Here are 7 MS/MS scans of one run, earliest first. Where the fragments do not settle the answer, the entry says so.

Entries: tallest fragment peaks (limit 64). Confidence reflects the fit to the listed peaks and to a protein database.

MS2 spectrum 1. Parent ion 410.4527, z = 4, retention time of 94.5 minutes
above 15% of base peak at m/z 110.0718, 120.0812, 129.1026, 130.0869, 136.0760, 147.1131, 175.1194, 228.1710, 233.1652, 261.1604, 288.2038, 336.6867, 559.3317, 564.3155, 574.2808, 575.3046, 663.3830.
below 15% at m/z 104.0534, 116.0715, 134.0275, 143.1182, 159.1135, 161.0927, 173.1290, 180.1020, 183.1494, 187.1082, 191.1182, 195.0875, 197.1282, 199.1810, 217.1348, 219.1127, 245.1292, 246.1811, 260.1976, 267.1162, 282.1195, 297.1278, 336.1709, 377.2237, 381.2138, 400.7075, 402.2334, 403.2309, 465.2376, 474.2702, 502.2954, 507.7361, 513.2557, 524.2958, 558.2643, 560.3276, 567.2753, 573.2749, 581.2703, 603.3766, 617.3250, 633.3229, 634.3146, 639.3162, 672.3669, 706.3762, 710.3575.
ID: TSGHVDK(+57.02)FADFMVK - 0.35 / TSGH(+57.02)VDKFADFMVK - 0.15 / (+57.02)-TSGHVDKFADFMVK - 0.15
Too few site-determining ions to place the modification firmly.
Neutral mass: 1637.782 Da
Labelled peaks for the first candidate: {"y1": 147.1131, "y2": 246.1811, "y3": 377.2237, "y4": 524.2958, "y5": 639.3162, "y6": 710.3575, "y11+++": 465.2376, "y13+++": 513.2557, "b10++": 558.2643, "y1-H2O": 129.1026, "y1-NH3": 130.0869, "y2-H2O": 228.1710, "a2": 161.0927, "int SGH": 282.1195, "imm. M": 104.0534, "imm. H": 110.0718, "imm. F": 120.0812}

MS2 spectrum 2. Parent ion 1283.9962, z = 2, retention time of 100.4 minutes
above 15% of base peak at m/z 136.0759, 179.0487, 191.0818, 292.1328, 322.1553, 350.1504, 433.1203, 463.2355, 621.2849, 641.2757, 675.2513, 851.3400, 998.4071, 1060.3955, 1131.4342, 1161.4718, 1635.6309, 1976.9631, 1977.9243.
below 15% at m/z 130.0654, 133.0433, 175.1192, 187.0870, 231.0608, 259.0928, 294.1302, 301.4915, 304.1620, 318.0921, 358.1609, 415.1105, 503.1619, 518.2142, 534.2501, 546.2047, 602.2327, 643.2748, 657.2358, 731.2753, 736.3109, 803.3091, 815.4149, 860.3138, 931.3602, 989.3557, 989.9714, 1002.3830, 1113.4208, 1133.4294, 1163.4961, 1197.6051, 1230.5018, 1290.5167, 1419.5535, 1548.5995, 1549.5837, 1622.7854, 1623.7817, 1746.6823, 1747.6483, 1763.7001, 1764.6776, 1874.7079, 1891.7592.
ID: DDSDLEQQSEEEYFDDSTEER as its M+1 isotope - 0.99
Mods: none
Explained intensity: 34%
Bond coverage: 18 of 20
Protein: Serum response factor-binding protein 1 (SRFBP1, A0A8V0X7V0)
Neutral mass: 2565.978 Da (M+1 peak)
Order taken from the database: T18-E19
Labelled peaks: {"y1": 175.1192, "y2": 304.1620, "y4": 534.2501, "y5": 621.2849, "y6": 736.3109, "y7": 851.3400, "y8": 998.4071, "y9": 1161.4718, "y10": 1290.5167, "y11": 1419.5535, "y12": 1548.5995, "y13": 1635.6309, "y14": 1763.7001, "y15": 1891.7592, "b2": 231.0608, "b3": 318.0921, "b4": 433.1203, "b5": 546.2047, "b6": 675.2513, "b7": 803.3091, "b8": 931.3602, "y15-NH3": 1874.7079, "y16-NH3++": 1002.3830, "b4-H2O": 415.1105, "b6-H2O": 657.2358, "int DLE": 358.1609, "imm. Y": 136.0759}

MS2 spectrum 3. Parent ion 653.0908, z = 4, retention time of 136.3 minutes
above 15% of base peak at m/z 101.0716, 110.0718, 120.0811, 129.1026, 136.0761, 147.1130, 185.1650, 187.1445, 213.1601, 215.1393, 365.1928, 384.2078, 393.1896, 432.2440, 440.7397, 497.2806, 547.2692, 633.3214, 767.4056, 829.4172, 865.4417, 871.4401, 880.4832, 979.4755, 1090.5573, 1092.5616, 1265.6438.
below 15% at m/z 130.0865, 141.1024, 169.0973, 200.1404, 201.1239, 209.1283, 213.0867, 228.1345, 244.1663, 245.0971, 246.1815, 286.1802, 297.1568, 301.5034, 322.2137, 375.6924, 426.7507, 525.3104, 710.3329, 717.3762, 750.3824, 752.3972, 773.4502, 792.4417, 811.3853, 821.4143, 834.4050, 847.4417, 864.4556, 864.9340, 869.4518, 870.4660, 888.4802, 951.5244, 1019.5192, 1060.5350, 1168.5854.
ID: KPADLQNLAPGTHPPFITYN(+0.98)GEVK as its M+1 isotope - 0.80
Neutral mass: 2608.334 Da (M+1 peak)
Labelled peaks: {"y1": 147.1130, "y2": 246.1815, "y4": 432.2440, "y5": 547.2692, "y6": 710.3329, "y7": 811.3853, "y10": 1168.5854, "y11": 1265.6438, "y11++": 633.3214, "y15++": 829.4172, "y16++": 864.9340, "b5": 525.3104, "b7": 767.4056, "b7++": 384.2078, "b8": 880.4832, "b8++": 440.7397, "b9": 951.5244, "b23+++": 821.4143, "y1-H2O": 129.1026, "y1-NH3": 130.0865, "y20-NH3++": 1090.5573, "b2-NH3": 209.1283, "b7-NH3": 750.3824, "b7-NH3++": 375.6924, "int PA-CO": 141.1024, "int PA": 169.0973, "int IT-CO": 187.1445, "int NL-CO": 200.1404, "int IT": 215.1393, "int NL": 228.1345, "int PGTH": 393.1896, "imm. Q": 101.0716, "imm. H": 110.0718, "imm. F": 120.0811, "imm. Y": 136.0761, "y16++ M+1": 865.4417}

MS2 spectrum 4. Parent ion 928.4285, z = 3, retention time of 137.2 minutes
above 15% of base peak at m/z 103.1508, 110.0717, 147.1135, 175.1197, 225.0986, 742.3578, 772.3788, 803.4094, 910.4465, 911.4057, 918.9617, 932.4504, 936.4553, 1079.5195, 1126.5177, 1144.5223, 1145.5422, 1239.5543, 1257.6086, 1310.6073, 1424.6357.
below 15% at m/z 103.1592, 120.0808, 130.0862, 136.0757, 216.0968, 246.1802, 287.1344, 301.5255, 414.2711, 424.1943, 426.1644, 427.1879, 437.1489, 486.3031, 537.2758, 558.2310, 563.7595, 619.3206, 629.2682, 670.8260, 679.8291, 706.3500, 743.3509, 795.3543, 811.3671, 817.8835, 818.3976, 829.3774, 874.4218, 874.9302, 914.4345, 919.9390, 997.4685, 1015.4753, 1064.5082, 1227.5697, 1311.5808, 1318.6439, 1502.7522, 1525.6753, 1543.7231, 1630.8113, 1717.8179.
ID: AYHEQLSVSEITNAC(+57.02)FEPSNQMVK as its M+1 isotope - 0.98
Mods: carbamidomethylation on C15
Explained intensity: 64%
Bond coverage: 16 of 23
Neutral mass: 2782.264 Da (M+1 peak)
Order taken from the database: A1-Q5, V8-S9, N20-M22
Labelled peaks: {"y1": 147.1135, "y2": 246.1802, "y5": 619.3206, "y6": 706.3500, "y7": 803.4094, "y8": 932.4504, "y9": 1079.5195, "y10": 1239.5543, "y11": 1310.6073, "y12": 1424.6357, "y13": 1525.6753, "b5": 629.2682, "b6": 742.3578, "b7": 829.3774, "b9": 1015.4753, "b10": 1144.5223, "b11": 1257.6086, "b12++": 679.8291, "b14": 1543.7231, "b14++": 772.3788, "y1-NH3": 130.0862, "y8-H2O": 914.4345, "b7-H2O": 811.3671, "b8-H2O": 910.4465, "b9-H2O": 997.4685, "b10-H2O": 1126.5177, "b10-H2O++": 563.7595, "b12-H2O++": 670.8260, "int TN": 216.0968, "int TNA": 287.1344, "int C(+57.02)FE": 437.1489, "int YHEQ": 558.2310, "imm. H": 110.0717, "imm. F": 120.0808, "imm. Y": 136.0757}

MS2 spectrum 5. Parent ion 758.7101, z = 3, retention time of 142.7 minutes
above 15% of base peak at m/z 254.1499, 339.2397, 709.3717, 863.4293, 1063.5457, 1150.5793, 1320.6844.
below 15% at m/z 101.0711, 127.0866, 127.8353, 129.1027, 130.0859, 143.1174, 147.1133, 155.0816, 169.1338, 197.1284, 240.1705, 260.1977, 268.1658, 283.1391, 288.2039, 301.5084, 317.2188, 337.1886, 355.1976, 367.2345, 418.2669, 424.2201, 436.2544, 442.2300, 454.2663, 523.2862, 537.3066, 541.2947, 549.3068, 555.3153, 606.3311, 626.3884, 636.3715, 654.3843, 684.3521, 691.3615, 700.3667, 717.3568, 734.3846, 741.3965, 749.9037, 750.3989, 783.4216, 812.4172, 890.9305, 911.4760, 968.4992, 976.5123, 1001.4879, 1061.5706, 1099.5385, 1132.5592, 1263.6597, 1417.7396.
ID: PSAVVTIDGYEDVPANDEAALK - 0.90
Mods: none
Explained intensity: 8%
Bond coverage: 7 of 21
Neutral mass: 2273.108 Da
Order taken from the database: P1-V4, I7-D8, G9-E11, D12-A20
Labelled peaks: {"y1": 147.1133, "y2": 260.1977, "b4": 355.1976, "b5": 454.2663, "b6": 555.3153, "b8": 783.4216, "b11": 1132.5592, "y1-H2O": 129.1027, "y1-NH3": 130.0859, "y19-NH3++": 1001.4879, "b4-H2O": 337.1886, "b5-H2O": 436.2544, "b6-H2O": 537.3066}

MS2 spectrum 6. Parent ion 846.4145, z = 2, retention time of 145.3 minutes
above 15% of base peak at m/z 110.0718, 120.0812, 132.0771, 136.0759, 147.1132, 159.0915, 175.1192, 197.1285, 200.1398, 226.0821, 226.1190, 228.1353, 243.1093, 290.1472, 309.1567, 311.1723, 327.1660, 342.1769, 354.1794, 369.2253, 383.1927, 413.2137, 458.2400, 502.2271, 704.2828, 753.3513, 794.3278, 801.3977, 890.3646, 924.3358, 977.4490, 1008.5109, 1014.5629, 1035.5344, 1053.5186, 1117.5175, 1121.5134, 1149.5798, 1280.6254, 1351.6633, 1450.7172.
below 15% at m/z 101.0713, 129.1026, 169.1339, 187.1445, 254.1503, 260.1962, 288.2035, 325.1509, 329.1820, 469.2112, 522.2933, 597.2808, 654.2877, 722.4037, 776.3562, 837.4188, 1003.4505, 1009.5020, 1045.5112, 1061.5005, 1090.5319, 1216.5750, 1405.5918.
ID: NLTFVGC(+57.02)VGM(+15.99)LDPPR - 0.99
Mods: carbamidomethylation on C7 and oxidation on M10
Explained intensity: 24%
Bond coverage: 7 of 14
Neutral mass: 1690.814 Da
Order taken from the database: N1-L2, G6-V8, G9-D12
Labelled peaks: {"y1": 175.1192, "y3": 369.2253, "y7": 801.3977, "y10": 1117.5175, "y11": 1216.5750, "b2": 228.1353, "b3": 329.1820, "y10-CH4SO": 1053.5186, "b3-H2O": 311.1723, "b4-H2O": 458.2400, "a2": 200.1398, "parent-H2O++": 837.4188, "imm. F": 120.0812}

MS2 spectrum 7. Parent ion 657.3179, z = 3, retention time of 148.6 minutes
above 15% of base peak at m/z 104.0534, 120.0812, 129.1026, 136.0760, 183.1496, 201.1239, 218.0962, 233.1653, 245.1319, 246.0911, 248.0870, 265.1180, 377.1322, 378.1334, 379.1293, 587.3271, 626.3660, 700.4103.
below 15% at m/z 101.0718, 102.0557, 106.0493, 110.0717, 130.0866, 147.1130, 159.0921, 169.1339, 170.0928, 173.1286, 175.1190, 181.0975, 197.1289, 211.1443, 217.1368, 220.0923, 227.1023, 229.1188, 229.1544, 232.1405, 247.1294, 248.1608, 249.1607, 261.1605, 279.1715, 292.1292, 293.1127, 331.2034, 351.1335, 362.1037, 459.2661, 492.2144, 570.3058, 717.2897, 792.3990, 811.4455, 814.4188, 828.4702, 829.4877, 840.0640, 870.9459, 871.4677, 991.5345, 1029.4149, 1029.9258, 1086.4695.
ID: EYVNGGDLMYQIQQVGR - 0.99
Mods: none
Explained intensity: 28%
Bond coverage: 8 of 16
Protein: Protein kinase C (PRKCB, A0A1D5PUY5)
Neutral mass: 1968.932 Da
Order taken from the database: E1-Y2, V3-M9, Q14-V15
Labelled peaks: {"y1": 175.1190, "y2": 232.1405, "y4": 459.2661, "y5": 587.3271, "y6": 700.4103, "y7": 828.4702, "y8": 991.5345, "b2": 293.1127, "y5-NH3": 570.3058, "y7-NH3": 811.4455, "b7-H2O": 717.2897, "a1": 102.0557, "a2": 265.1180, "imm. Q": 101.0718, "imm. M": 104.0534, "imm. Y": 136.0760}

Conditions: Sample conditions: organism: Gallus gallus; fraction: high-pH fraction 7. Protease for the digest: trypsin. Fragmentation was carried out by HCD, with Q Exactive as the instrument.